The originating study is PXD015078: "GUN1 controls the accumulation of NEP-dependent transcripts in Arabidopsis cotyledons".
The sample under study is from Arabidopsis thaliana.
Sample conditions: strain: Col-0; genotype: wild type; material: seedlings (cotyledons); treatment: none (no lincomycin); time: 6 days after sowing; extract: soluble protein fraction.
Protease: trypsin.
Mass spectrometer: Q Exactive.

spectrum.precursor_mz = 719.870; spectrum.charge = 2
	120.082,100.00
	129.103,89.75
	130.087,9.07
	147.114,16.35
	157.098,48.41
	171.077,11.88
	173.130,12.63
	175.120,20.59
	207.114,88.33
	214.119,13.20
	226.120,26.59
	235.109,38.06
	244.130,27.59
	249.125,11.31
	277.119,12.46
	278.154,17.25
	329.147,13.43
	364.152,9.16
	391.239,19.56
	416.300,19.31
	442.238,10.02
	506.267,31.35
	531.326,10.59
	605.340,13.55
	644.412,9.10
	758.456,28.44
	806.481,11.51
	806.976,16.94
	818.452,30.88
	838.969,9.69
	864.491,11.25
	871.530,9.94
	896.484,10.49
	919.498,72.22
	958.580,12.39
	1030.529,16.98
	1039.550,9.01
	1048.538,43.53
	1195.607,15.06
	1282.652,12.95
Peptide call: GVSFETVNVDLMK (prob. 0.99)
Mods: none
Calculated monoisotopic mass: 1437.7174 Da
Matched intensity: 78%
Cleavages seen: 10 of 12
Order not fixed by the main ion series: G1-V2, V7-N8
Ion assignments:
m/z 120.082: imm(F)
m/z 129.103: a2
m/z 130.087: y1-NH3
m/z 147.114: y1
m/z 157.098: b2
m/z 207.114: internal-SF-CO
m/z 214.119: internal-VN
m/z 226.120: b3-H2O
m/z 235.109: internal-SF
m/z 244.130: b3
m/z 249.125: internal-FE-CO
m/z 277.119: internal-FE
m/z 278.154: y2
m/z 329.147: internal-NVD
m/z 364.152: internal-SFE
m/z 391.239: y3
m/z 506.267: y4
m/z 605.340: y5
m/z 818.452: y7
m/z 919.498: y8
m/z 1030.529: y9-H2O
m/z 1048.538: y9
m/z 1195.607: y10
m/z 1282.652: y11